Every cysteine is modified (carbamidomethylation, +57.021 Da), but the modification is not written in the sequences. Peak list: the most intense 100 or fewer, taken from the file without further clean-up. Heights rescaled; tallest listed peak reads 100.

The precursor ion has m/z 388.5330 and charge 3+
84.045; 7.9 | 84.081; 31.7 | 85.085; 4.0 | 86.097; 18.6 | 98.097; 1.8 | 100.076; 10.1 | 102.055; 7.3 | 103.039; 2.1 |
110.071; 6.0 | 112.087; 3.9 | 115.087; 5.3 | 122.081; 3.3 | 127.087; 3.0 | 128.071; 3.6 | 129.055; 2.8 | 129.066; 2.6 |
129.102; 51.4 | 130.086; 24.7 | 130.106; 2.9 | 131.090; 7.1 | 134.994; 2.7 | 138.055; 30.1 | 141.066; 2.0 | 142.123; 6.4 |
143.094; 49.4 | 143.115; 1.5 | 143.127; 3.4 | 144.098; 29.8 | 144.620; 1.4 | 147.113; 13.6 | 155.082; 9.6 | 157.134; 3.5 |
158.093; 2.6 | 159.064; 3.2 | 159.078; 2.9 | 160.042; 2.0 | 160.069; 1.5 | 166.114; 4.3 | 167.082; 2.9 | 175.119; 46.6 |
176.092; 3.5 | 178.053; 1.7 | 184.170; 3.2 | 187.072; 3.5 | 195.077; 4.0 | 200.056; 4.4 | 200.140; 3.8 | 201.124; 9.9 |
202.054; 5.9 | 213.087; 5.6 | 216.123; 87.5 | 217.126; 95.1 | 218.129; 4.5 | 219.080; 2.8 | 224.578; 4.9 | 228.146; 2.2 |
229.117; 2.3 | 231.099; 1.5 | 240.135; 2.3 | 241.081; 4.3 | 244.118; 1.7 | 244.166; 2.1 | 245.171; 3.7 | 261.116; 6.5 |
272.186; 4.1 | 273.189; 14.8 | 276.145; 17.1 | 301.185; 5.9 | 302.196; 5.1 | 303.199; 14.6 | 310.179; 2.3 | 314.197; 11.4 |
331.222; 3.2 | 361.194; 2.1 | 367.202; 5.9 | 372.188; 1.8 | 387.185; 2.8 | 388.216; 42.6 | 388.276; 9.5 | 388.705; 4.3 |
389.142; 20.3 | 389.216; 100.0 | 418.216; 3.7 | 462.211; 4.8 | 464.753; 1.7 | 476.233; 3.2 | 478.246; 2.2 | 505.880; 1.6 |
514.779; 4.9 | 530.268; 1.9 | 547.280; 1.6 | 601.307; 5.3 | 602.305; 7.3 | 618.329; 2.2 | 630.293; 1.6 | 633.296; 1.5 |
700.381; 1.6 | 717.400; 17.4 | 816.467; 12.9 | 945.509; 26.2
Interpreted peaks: 175.119 (y1 +R), 331.222 (y2 +R), 166.114 (y2²⁺), 618.329 (y5 +ASE), 717.400 (y6 +V), 816.467 (y7 +V), 945.509 (y8 +E), 219.080 (b2 +AM(ox)), 158.093 (y1-NH3), 314.197 (y2-NH3), 530.268 (y4-NH3), 601.307 (y5-NH3), 155.082 (b2-CH4SO), 367.202 (prec-CH4SO³⁺), 84.045 (Imm-E-H2O), 102.055 (Imm-E), 112.087 (Imm-R-NH3)
Top hit: AM(ox)EVVASERR
Confidence: 99%
Other contenders: nothing close
Mods: oxidation on M2; Calculated monoisotopic mass: 1162.5765 Da; Mass error: +0.6 ppm; Intensity explained: 16%; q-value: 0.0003; From protein: Sphingolipid long chain base-responsive protein LSP1 (LSP1, Q12230); Location: 71-80; Observed mass: 1162.577 Da; Order not fixed by the main ion series: A1-M2, A6-E8

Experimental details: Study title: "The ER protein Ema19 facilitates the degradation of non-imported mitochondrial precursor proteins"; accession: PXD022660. Species listed for the study: Chlamydomonas reinhardtii and Saccharomyces cerevisiae. Conditions of this sample: material: cell lysate; medium: full medium with 2% glucose; extract: GFP-Trap co-immunoprecipitation, on-bead tryptic digest. Digestion enzyme: trypsin. The mass spectrometer used for acquisition was Q Exactive HF. Fragment peaks have been charge-reduced to 1+ wherever their charge could be determined.